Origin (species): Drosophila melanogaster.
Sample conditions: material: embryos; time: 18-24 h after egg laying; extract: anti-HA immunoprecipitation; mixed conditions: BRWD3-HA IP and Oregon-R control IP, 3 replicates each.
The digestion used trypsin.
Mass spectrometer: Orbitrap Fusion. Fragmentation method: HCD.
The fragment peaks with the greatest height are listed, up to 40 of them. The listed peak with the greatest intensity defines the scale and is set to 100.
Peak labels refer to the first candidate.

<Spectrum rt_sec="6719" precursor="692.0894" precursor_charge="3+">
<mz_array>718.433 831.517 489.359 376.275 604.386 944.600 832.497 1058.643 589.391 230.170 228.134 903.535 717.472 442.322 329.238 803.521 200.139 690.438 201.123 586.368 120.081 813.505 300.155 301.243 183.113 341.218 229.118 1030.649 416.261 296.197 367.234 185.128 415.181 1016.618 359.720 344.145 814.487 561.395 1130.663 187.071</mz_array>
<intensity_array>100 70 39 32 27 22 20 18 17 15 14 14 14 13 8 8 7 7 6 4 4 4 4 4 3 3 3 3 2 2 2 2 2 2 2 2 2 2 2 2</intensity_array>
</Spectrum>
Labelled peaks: 376.275 is y1; 489.359 is y2; 604.386 is y3; 717.472 is y4; 832.497 is y5; 903.535 is y6; 1016.618 is y7; 1130.663 is y8; 329.238 is b1; 442.322 is b2; 589.391 is b3; 718.433 is b4; 831.517 is b5; 944.600 is b6; 1058.643 is b7; 814.487 is y5-H2O; 813.505 is b5-H2O; 301.243 is a1; 561.395 is a3; 690.438 is a4; 803.521 is a5; 1030.649 is a7; 185.128 is int LA; 187.071 is int AD; 200.139 is int LN-CO; 201.123 is int DL-CO; 228.134 is int LN; 229.118 is int DL; 300.155 is int LAD; 341.218 is int ILN; 344.145 is int DLD; 415.181 is int ADLD; 120.081 is imm F; 230.170 is cleaved tag
Candidates:
#1 (tmt)-VLFEILNLADLDIK(tmt) (prob. 99%)
Modifications: a TMT 6/10/11-plex tag on the N-terminus and a TMT 6/10/11-plex tag on K14; Chemical formula: C92[13C]8H166N18[15N]2O26; Calculated mass: 2073.2491 Da; Error: -1.3 ppm; Cleavages seen: 13 of 13; From protein: Apolipophorins (apolpp, Q9V496); Protein's organism: Drosophila melanogaster; Precursor neutral mass: 2073.246 Da